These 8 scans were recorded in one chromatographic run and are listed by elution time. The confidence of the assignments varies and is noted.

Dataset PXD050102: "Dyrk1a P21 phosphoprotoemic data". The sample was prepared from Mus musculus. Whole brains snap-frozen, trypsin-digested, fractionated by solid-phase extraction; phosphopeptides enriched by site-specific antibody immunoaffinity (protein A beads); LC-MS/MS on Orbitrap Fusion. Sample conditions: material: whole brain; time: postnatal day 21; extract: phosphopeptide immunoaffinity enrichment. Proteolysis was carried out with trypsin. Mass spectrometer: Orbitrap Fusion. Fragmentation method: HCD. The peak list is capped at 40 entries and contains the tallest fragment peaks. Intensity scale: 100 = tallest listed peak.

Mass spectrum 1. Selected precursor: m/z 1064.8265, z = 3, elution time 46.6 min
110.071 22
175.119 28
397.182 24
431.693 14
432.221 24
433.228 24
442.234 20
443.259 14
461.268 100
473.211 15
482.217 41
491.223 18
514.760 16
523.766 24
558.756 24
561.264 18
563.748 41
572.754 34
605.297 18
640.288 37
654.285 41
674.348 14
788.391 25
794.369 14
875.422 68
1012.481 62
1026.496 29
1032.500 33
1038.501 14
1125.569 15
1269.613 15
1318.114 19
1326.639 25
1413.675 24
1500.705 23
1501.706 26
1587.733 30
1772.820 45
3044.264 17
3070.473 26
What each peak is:
y1 175.119
y3 432.221
y4 561.264
y5 674.348
y6 788.391
y7 875.422
y8 1012.481
y9 1125.569
y11 1269.613
y12 1326.639
y13 1413.675
y14 1500.705
y15 1587.733
y15++ 794.369
y17 1772.820
b4++ 397.182
b6++ 491.223
b7++ 572.754
b8++ 654.285
b2-H3PO4 461.268
b5-H2O++ 431.693
b6-H3PO4++ 442.234
b6-H2O++ 482.217
b7-H3PO4++ 523.766
b7-H2O++ 563.748
b8-H3PO4++ 605.297
H immonium 110.071
y14 isotope 1501.706
Top hit: [+304.2071]-S[+79.9663]SPHSTYYIGQSSSGGSIHSNLEQER
Match probability: 0.80
Close rivals: [+304.2071]-SS[+79.9663]PHSTYYIGQSSSGGSIHSNLEQER (0.15)
Localization is not certain.

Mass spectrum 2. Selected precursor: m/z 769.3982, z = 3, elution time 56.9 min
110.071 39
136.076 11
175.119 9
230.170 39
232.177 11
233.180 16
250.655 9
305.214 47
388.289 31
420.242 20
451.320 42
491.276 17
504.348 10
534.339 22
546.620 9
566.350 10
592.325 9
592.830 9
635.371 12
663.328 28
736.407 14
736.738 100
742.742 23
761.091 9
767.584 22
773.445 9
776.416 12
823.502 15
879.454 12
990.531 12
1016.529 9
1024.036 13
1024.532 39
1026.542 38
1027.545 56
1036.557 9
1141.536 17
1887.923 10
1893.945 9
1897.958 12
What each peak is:
y1 451.320
y2 566.350
b1 420.242
b3 663.328
b4 776.416
b7 1141.536
y3-H3PO4 635.371
y4-H3PO4++ 534.339
y8-H3PO4++ 773.445
b10-H3PO4++ 879.454
p-H3PO4+++ 736.738
Y immonium 136.076
intact tag 305.214
Top hit: [+304.2071]-DQDLYSDK[+304.2071]S[+79.9663]DK[+304.2071]
Match probability: 0.99
Close rivals: nothing close
Chemical formula: C78[13C]21H160N17[15N]6O36P | Error: +2.9 ppm | Bonds covered: 6 of 10 | Protein: Oxysterol-binding protein-related protein 8 (Osbpl8, B9EJ86)

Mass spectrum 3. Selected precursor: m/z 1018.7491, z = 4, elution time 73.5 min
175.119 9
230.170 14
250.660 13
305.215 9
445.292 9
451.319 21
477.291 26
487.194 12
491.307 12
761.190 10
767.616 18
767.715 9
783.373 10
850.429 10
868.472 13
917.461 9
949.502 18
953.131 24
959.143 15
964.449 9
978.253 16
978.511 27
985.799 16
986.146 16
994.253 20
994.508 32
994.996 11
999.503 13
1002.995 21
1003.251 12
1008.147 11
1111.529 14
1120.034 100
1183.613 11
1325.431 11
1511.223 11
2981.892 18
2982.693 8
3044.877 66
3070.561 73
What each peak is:
y1 175.119
y12 1183.613
y17++ 850.429
y22++ 1120.034
y29++ 1511.223
b10++ 917.461
y22-NH3++ 1111.529
b3-H3PO4++ 477.291
b10-H3PO4++ 868.472
p-H3PO4++++ 994.253
intact tag 305.215
p-H3PO4++++ isotope 994.508
Top hit: [+304.2071]-K[+304.2071]M[+15.9949]S[+79.9663]PPC[+57.0215]ISIDPPTEDEGSSRPPAAEGGNTTLR
Match probability: 0.60
Close rivals: nothing close

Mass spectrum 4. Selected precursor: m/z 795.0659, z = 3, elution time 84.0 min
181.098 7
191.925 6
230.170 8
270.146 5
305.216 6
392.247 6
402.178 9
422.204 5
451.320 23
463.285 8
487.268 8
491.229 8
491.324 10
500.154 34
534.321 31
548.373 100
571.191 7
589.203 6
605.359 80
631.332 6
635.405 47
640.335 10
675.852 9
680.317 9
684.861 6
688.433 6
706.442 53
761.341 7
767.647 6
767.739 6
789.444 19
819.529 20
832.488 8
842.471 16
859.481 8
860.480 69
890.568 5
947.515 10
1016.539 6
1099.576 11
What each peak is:
y1 451.320
y2 548.373
y3 635.405
y4 706.442
y5 819.529
y6 890.568
b1 392.247
b2 463.285
b3 534.321
b4 605.359
b6 789.444
b7 860.480
b8 947.515
y4-H2O 688.433
b7-H2O 842.471
b9-H3PO4 1016.539
a7 832.488
int PTA 270.146
intact tag 305.216
Top hit: [+304.2071]-SAAAPSASS[+79.9663]T[+79.9663]PTAIASPK[+304.2071]
Match probability: 0.70
Close rivals: [+304.2071]-SAAAPSASST[+79.9663]PT[+79.9663]AIASPK[+304.2071] (0.15); [+304.2071]-SAAAPSASS[+79.9663]TPT[+79.9663]AIASPK[+304.2071] (0.10)
Localization is not certain.
Protein: Gamma-aminobutyric acid receptor subunit alpha-3 (Gabra3, P26049)

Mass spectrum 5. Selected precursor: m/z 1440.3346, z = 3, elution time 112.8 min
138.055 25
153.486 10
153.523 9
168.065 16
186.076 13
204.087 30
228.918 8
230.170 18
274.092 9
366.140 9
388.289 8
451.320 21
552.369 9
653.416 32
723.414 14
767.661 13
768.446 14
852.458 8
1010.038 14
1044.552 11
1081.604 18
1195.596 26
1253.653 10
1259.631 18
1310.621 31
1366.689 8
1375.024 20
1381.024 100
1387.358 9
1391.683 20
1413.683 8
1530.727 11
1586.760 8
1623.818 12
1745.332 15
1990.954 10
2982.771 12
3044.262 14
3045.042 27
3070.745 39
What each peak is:
y1 451.320
y2 552.369
y3 653.416
y4 768.446
y7 1081.604
y9 1253.653
y12 1623.818
b3 723.414
b4 852.458
b7 1195.596
b8 1310.621
Top hit: [+304.2071]-FRDEVEDDY[+79.9663]IK[+304.2071]S[+79.9663]WEDNQQGDEALDTTK[+304.2071]
Match probability: 0.90
Close rivals: nothing close
Chemical formula: C162[13C]21H281N39[15N]6O70P2 | Error: +0.1 ppm | Bonds covered: 11 of 26 | Protein: Testican-2 (Spock2, Q9ER58)

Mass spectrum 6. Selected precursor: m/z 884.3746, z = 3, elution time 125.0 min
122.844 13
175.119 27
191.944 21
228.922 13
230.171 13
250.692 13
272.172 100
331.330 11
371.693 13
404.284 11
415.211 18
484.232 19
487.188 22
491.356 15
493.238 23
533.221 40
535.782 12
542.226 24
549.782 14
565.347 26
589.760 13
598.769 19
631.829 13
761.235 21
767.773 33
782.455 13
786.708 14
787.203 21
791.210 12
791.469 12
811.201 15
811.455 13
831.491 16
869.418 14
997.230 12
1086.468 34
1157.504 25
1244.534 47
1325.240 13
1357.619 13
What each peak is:
y1 175.119
y7 869.418
y9 1086.468
y10 1157.504
y11 1244.534
y12 1357.619
b5-H3PO4++ 371.693
b6-H3PO4++ 415.211
b8-H3PO4++ 542.226
b9-H3PO4++ 598.769
Top hit: [+304.2071]-S[+79.9663]HSGSSSS[+79.9663]LLSAGC[+57.0215]FFGDEVR
Match probability: 0.25
Close rivals: [+304.2071]-S[+79.9663]HSGSSS[+79.9663]SLLSAGC[+57.0215]FFGDEVR (0.15); [+304.2071]-SHSGS[+79.9663]SSS[+79.9663]LLSAGC[+57.0215]FFGDEVR (0.10); [+304.2071]-SHS[+79.9663]GSSSS[+79.9663]LLSAGC[+57.0215]FFGDEVR (0.10)
Localization is not certain.

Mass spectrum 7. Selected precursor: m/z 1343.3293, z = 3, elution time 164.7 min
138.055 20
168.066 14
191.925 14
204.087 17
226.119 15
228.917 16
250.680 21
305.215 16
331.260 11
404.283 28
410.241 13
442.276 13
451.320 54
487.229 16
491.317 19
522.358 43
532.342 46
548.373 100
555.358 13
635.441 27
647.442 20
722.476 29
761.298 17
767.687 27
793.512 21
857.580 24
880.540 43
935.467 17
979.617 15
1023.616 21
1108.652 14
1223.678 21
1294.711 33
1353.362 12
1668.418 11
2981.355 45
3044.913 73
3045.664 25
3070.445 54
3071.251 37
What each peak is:
y1 451.320
y2 522.358
y3 635.441
y4 722.476
y5 793.512
y6 880.540
y7 979.617
y8 1108.652
y9 1223.678
y10 1294.711
b1 442.276
b2 555.358
b5 935.467
int PQLA 410.241
intact tag 305.215
Top hit: [+304.2071]-HLS[+79.9663]NVSSTGSIDM[+15.9949]VDS[+79.9663]PQLATLADEVSASLAK[+304.2071]
Match probability: 0.50
Close rivals: [+304.2071]-HLS[+79.9663]NVSSTGS[+79.9663]IDM[+15.9949]VDSPQLATLADEVSASLAK[+304.2071] (0.05); [+304.2071]-HLS[+79.9663]NVSSTGSIDM[+15.9949]VDSPQLAT[+79.9663]LADEVSASLAK[+304.2071] (0.05); [+304.2071]-HLS[+79.9663]NVSS[+79.9663]TGSIDM[+15.9949]VDSPQLATLADEVSASLAK[+304.2071] (0.05)
Localization is not certain.

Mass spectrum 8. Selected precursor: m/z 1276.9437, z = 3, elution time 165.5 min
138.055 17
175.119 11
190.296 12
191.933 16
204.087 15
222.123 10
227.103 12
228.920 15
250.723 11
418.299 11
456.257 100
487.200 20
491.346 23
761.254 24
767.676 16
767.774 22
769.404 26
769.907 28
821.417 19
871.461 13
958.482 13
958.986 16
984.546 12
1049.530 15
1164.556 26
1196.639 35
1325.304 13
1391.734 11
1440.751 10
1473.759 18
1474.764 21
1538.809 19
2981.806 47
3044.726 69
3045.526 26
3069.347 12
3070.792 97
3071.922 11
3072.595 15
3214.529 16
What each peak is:
y1 175.119
y4 456.257
y8 871.461
y9 984.546
y11 1196.639
y13 1440.751
y14++ 769.404
b1 418.299
b4 821.417
b6 1049.530
b7 1164.556
b10-H3PO4 1473.759
y14++ isotope 769.907
b10-H3PO4 isotope 1474.764
Top hit: [+304.2071]-LQC[+57.0215]DVEDIIT[+79.9663]PEPETS[+79.9663]PPFPDLSSQLPPSR
Match probability: 0.70
Close rivals: [+304.2071]-LQC[+57.0215]DVEDIIT[+79.9663]PEPET[+79.9663]SPPFPDLSSQLPPSR (0.10); [+304.2071]-LQC[+57.0215]DVEDIITPEPET[+79.9663]S[+79.9663]PPFPDLSSQLPPSR (0.10)
Localization is not certain.
Protein: Syntaxin-binding protein 5-like (Stxbp5l, Q5DQR4)